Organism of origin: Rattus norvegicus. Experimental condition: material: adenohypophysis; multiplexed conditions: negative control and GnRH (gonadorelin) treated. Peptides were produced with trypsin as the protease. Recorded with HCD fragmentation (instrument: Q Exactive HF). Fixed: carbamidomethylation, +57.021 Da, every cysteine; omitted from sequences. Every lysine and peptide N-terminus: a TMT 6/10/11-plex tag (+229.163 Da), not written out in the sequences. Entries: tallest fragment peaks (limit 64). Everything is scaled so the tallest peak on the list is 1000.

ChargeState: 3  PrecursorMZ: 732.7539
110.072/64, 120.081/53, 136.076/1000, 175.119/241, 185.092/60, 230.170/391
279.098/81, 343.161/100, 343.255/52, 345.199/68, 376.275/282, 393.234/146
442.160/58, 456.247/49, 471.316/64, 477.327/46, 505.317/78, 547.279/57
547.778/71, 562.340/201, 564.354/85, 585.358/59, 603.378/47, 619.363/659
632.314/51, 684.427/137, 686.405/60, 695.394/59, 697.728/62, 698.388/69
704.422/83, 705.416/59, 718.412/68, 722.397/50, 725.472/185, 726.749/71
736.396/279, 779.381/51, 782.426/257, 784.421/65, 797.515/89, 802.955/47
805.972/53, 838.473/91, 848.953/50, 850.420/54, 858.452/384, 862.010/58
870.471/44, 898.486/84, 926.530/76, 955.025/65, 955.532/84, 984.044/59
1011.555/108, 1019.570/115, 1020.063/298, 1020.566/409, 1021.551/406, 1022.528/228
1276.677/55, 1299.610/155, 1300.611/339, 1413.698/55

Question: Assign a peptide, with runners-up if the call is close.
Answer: DETGFATYKPQVIIR
How sure: very strong

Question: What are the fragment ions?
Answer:
imm F 120.081
imm Y 136.076
y(1) 175.119
intact tag 230.170
b(1) 345.199
b(4) 632.314
y(6) 725.472
precursor-H2O+++ 726.749
b(9)++ 736.396
b(5) 779.381
b(11)++ 848.953
b(6) 850.420
y(13)++ 862.010
b(12)++ 898.486
y(14)++ 926.530
b(13)++ 955.025
b(13)++ isotope 955.532
b(14)++ 1011.555
Likely co-fragmented peptide: IQNTGDYYDLYGGEK, 3+, precursor 732.04. Ions: y(1) 376.275, b(2) 471.316, y(2) 505.317, y(3) 562.340, b(3) 585.358, y(4) 619.363, b(4) 686.405, y(5) 782.426, b(6) 858.452, b(9) 1299.610